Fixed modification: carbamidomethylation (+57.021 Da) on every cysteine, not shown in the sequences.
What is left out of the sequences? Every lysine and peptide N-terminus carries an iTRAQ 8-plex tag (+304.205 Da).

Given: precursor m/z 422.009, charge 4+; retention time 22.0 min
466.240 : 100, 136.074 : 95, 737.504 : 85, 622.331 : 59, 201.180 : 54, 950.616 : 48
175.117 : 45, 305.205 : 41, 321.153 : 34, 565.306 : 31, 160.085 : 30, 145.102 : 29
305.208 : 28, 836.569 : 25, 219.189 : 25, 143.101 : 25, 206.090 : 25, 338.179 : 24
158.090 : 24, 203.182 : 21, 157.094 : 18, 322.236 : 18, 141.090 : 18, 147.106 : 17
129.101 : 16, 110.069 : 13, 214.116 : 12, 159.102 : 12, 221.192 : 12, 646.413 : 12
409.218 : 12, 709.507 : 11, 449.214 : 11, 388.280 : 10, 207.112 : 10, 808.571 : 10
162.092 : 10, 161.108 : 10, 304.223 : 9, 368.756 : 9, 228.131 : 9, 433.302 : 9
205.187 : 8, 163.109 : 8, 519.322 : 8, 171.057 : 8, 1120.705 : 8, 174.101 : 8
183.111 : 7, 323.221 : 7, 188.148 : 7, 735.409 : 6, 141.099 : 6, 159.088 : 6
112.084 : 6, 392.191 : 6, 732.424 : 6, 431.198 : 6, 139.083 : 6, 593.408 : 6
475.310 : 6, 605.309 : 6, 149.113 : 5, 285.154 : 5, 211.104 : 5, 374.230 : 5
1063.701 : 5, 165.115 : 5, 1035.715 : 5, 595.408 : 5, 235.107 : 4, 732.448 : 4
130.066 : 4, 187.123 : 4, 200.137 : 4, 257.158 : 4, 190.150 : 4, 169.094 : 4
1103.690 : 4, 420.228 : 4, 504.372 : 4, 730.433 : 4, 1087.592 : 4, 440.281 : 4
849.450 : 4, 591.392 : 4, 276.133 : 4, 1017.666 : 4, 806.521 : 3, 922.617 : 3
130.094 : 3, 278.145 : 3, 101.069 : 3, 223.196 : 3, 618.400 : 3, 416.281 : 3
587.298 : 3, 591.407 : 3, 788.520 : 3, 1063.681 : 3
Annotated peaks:
  175.117 y1+ +R
  338.179 y2+ +Y
  409.218 y3+ +A
  466.240 y4+ +G
  565.306 y5+ +V
  622.331 y6+ +G
  735.409 y7+ +L
  849.450 y8+ +N
  737.504 b1+ +K
  836.569 b2+ +V
  950.616 b3+ +N
  1063.701 b4+ +L
  1120.705 b5+ +G
  158.090 y1-NH3+
  321.153 y2-NH3+
  392.191 y3-NH3+
  449.214 y4-NH3+
  605.309 y6-NH3+
  1103.690 b5-NH3+
  709.507 a1+
  808.571 a2+
  922.617 a3+
  129.101 int. GV-CO
  157.094 int. GV
  200.137 int. NL-CO
  207.112 int. AY-CO
  214.116 int. VN
  228.131 int. NL
  235.107 int. AY
  285.154 int. NLG
  136.074 immonium Y
  305.208 intact tag
Proposed peptide: KVNLGVGAYR
Confidence: firm, 99%
Not ruled out: none in contention
Modifications: only the fixed ones; Calculated monoisotopic mass: 1684.0245 Da; Protein: Aspartate aminotransferase, cytoplasmic (Got1, P05201); Organism: Mus musculus; Measured neutral mass: 1684.007 Da

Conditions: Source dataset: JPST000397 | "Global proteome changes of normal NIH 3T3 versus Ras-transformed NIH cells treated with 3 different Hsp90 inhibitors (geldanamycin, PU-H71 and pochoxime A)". Source organism: Mus musculus. Sample conditions: material: cultured fibroblast cells; time: 24 h treatment; medium: DMEM with 10% fetal bovine serum; mixed in run: normal NIH-3T3 and Ras-transformed NIH-3T3 cells treated with vehicle (DMSO), geldanamycin, PU-H71 or pochoxime A. Proteolysis was carried out with trypsin. Data were collected on TripleTOF 5600.